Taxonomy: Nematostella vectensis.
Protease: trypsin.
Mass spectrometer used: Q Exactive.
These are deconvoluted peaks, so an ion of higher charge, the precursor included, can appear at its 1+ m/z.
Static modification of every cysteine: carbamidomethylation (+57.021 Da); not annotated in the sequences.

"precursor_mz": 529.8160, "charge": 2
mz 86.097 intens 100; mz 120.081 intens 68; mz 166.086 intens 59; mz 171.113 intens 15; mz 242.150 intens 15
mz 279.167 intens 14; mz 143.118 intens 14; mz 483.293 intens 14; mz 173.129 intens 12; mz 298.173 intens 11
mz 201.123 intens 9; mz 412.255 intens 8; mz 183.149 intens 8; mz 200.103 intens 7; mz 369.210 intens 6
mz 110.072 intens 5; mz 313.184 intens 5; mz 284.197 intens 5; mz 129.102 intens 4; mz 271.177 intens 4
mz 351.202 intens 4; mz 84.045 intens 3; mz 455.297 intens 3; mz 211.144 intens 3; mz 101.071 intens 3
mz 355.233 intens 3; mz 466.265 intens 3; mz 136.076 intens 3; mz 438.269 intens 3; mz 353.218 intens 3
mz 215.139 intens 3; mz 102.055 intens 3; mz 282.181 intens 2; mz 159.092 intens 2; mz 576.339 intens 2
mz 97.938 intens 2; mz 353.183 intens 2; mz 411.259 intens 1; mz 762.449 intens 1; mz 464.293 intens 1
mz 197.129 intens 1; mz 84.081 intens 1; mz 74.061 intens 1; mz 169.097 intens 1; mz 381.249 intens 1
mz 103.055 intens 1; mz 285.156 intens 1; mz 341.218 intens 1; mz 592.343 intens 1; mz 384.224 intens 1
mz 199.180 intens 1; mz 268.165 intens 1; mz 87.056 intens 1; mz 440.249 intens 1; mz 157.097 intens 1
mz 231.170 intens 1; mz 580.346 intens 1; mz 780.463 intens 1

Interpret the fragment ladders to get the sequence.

The precursor at m/z 529.8160 with charge 2+ has a neutral mass of 1057.617 Da.

From a start of water plus a proton (19.018), the y ions read from the C-terminal end:
y1 166.086: +147.068 = F
y2 279.167: +113.081 = L/I
y 576.339: +297.172 = a gap, left open
Between the last y ion and the whole peptide (MH+): 482.29 = a gap, left open

With a proton (1.007) as the starting point, the b ladder from the N-terminus reads:
b2 171.113: +170.106 = a gap, perhaps A + V, or G + L/I
b3 284.197: +113.084 = L/I
b4 412.255: +128.058 = Q
b5 483.293: +71.038 = A
b6 580.346: +97.053 = P
b8 780.463: +200.117 = a gap, perhaps L/I + S, or T + V
(MH+ - H2O) less the final b ion: 260.15 = a gap, perhaps F + L/I

Partial sequence: [gap 170.106]LQAP[gap 200.117]LF. Leu and Ile weigh the same, so both are written L.

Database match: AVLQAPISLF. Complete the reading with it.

AV accounts for the 170.106 gap (calc. 170.106).
IS accounts for the 200.117 gap (calc. 200.116).
Whole peptide: calculated 1057.617 Da, measured 1057.617.

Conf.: near certain
Labelled peaks: 84.045 = Imm-Q-NH3, 86.097 = Imm-L/I, 101.071 = Imm-Q, 120.081 = Imm-F, 143.118 = a(2), 166.086 = y(1), 169.097 = int. AP, 171.113 = b(2), 173.129 = int. IS-CO, 183.149 = int. PI-CO, 200.103 = int. QA, 201.123 = int. IS, 211.144 = int. PI, 242.150 = int. LQ, 279.167 = y(2), 282.181 = int. API, 284.197 = b(3), 313.184 = int. LQA, 341.218 = int. VLQ, 369.210 = int. APIS, 411.259 = int. PISL, 412.255 = b(4), 455.297 = a(5), 466.265 = b(5)-NH3, 483.293 = b(5), 576.339 = y(5), 580.346 = b(6), 762.449 = b(8)-H2O, 780.463 = b(8)